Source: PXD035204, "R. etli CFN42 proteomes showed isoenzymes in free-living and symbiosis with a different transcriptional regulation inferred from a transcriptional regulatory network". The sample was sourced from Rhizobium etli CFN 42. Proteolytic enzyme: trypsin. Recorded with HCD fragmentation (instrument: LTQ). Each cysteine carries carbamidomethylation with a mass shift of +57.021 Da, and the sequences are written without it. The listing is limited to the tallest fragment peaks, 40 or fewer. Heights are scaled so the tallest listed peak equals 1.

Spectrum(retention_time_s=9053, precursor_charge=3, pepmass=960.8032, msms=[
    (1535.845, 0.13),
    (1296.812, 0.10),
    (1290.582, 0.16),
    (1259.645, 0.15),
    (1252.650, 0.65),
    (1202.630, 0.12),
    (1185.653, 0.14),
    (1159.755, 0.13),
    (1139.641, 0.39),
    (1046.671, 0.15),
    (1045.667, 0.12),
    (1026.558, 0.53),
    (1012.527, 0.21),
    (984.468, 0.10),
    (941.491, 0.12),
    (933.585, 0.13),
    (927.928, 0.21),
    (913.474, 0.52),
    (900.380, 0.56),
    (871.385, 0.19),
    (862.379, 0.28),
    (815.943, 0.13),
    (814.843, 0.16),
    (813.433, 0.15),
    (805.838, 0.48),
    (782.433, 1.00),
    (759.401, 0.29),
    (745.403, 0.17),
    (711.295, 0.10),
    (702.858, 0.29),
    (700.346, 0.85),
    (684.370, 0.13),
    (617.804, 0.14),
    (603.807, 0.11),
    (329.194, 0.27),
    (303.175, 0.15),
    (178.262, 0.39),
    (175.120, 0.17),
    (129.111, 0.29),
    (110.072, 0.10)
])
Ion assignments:
imm H: 110.072
y1: 175.120
y3: 329.194
y7: 782.433
b14-H2O++: 805.838
b14++: 814.843
b15-H2O++: 862.379
b15++: 871.385
b7: 900.380
y8: 913.474
b16++: 927.928
b17++: 984.468
y9: 1026.558
y10: 1139.641
Candidates, best first:
#1 HHHEMEVPNEESATLLLMPAWVPGR (probable)
Mods: none
Error: +1.1 ppm
Intensity explained: 47%
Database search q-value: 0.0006
Protein: Ornithine cyclodeaminase protein (ocdch1, Q2KE45)
Order taken from the database: H1-V7, P8-T14, P19-V22, P23-G24